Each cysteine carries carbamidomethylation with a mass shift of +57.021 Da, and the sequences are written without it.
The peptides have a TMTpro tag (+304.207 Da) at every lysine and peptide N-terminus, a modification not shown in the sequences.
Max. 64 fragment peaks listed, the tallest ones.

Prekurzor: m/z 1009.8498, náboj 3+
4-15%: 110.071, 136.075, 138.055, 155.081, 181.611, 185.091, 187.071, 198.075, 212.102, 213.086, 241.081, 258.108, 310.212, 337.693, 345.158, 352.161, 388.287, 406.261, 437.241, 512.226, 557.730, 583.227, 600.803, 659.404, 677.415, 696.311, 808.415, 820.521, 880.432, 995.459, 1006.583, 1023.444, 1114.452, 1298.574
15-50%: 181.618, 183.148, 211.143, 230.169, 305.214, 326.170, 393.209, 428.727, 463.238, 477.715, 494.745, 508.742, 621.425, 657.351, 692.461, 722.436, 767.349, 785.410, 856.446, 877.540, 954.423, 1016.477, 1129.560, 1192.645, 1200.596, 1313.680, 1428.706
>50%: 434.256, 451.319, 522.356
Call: EPGS[Phospho]QACLAIDPLVGEEGGAAVAK
Probability correct: 0.99
Elemental formula: C115[13C]14H214N29[15N]4O45PS
Source protein: Interleukin-17 receptor A (IL17RA, Q96F46)
Protein positions: 626-649
Stretches of unproven order: P2-A6, L8-A9, I10-V14, G15-E16, G19-A20
Identified fragments: y2 at 522.36, b1 at 434.26, y1 at 451.32, y3 at 621.43, y4 at 692.46, internal PL at 211.14, internal PL-CO at 183.15, b9-H3PO4 at 1200.60, b11-H3PO4 at 1428.71, y10 at 1192.65, y7 at 877.54, internal IDP at 326.17, b6-H3PO4 at 856.45, b6 at 954.42, b7-H3PO4 at 1016.48, b5-H3PO4 at 785.41, b4-H3PO4 at 657.35, b8-H3PO4 at 1129.56, cleaved tag at 305.21, b10-H3PO4 at 1313.68, y6 at 820.52, a1 at 406.26, internal DP at 213.09, internal ACL at 345.16, internal PLV at 310.21, b9 at 1298.57, internal GE at 187.07, internal DP-CO at 185.09, internal PG at 155.08, y8 at 1006.58, b7 at 1114.45

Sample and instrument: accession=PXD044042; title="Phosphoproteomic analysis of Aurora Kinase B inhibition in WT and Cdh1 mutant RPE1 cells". The biological source of the sample is Homo sapiens. Sample details: strain: RPE1; material: cells; tmt mix: wild type and Cdh1 mutant, barasertib and untreated. Cleaved with trypsin. The measurements used Orbitrap Eclipse as the mass spectrometer and HCD for fragmentation.